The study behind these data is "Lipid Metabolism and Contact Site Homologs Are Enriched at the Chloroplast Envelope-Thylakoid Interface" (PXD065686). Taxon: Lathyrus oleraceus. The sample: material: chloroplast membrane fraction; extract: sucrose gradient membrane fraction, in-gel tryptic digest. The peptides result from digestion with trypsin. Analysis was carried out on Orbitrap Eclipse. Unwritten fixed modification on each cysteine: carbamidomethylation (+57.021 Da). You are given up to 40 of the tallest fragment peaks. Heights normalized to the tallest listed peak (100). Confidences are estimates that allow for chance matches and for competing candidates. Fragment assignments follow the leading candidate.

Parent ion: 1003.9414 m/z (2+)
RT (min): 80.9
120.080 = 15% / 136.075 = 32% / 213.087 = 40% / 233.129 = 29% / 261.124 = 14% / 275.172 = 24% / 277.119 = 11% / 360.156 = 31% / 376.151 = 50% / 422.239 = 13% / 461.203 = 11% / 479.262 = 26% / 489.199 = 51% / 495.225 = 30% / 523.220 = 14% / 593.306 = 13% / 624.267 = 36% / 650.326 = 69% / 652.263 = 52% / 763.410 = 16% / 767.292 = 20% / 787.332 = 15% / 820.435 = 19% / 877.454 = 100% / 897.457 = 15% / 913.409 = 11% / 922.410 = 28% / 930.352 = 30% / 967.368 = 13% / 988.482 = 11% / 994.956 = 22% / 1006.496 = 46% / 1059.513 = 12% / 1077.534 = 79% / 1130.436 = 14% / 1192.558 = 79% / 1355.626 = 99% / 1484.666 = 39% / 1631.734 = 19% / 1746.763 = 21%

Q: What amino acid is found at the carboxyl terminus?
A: Lysine, symbol K.

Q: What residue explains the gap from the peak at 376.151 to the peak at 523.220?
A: A gap of 147.069 fits phenylalanine (F), residue mass 147.068.

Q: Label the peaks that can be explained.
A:
* 275.172 = y3
* 422.239 = y4
* 479.262 = y5
* 593.306 = y6
* 650.326 = y7
* 763.410 = y8
* 820.435 = y9
* 877.454 = y10
* 1006.496 = y11
* 1077.534 = y12
* 1192.558 = y13
* 1355.626 = y14
* 1484.666 = y15
* 1631.734 = y16
* 1746.763 = y17
* 922.410 = y18^2
* 261.124 = b2
* 376.151 = b3
* 523.220 = b4
* 652.263 = b5
* 930.352 = b7
* 1130.436 = b9
* 988.482 = y11-H2O
* 913.409 = y18-H2O^2
* 233.129 = a2
* 495.225 = a4
* 624.267 = a5
* 213.087 = PD internal
* 277.119 = FE internal
* 360.156 = PDF internal
* 489.199 = PDFE internal
* 767.292 = PDFEYD internal
* 120.080 = imm F
* 136.075 = imm Y

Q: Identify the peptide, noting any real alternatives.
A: YPDFEYDAEGGIGNGFGAK
Assignment confidence: 0.99

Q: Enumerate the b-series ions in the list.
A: b2, b3, b4, b5, b7 and b9.

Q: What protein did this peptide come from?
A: Uncharacterized protein (KIW84_013052, A0A9D5GXH4, Pisum sativum), residues 75 to 93.

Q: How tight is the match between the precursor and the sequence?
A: That is an error of -0.6 ppm, since the calculated m/z is 1003.9420.

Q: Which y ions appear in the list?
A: y3, y4, y5, y6, y7, y8, y9, y10, y11, y12, y13, y14, y15, y16, y17 and y18.